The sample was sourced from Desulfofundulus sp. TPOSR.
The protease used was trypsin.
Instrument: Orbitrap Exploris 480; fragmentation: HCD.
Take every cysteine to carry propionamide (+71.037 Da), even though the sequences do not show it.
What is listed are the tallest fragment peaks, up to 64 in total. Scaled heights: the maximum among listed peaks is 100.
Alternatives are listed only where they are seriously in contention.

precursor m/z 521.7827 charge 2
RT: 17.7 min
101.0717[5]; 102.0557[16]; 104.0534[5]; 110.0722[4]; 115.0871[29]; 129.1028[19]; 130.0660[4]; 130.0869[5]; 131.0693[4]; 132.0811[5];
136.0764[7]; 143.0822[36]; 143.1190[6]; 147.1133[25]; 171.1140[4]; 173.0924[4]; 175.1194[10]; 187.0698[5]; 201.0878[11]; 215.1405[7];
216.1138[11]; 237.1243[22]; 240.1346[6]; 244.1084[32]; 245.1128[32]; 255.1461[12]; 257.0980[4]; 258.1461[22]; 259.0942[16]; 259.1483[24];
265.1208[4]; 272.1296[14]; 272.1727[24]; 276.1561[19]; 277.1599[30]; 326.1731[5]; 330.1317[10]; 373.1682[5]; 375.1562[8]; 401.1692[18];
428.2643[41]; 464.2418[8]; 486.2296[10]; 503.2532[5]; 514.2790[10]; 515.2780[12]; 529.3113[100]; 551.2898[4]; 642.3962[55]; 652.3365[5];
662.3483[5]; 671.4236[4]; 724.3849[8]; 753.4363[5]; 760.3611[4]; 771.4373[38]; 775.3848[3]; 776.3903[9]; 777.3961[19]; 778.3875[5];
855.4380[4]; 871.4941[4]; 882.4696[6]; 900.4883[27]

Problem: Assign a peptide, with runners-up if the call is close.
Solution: AAEEITGVPR (high)

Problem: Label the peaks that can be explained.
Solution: 529.3113: y5 | 642.3962: y6 | 428.2643: y4 | 771.4373: y7 | 143.0822: b2 | 115.0871: a2 | 900.4883: y8 | 272.1727: y2 | 258.1461: internal TGV | 401.1692: b4 | 102.0557: imm E | 259.0942: internal EE | 255.1461: y2-NH3 | 201.0878: internal AE | 175.1194: y1 | 330.1317: internal AEE | 215.1405: internal IT | 240.1346: internal TGV-H2O | 882.4696: y8-H2O | 753.4363: y7-H2O | 173.0924: internal AE-CO

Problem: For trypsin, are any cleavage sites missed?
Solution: Zero missed sites.

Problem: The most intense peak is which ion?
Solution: Identity of m/z 529.3113: y5 - the last 5 residues (TGVPR), charge 1+.

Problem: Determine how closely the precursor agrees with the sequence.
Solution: The mass error is +5.1 ppm, as the calculated m/z is 521.7800.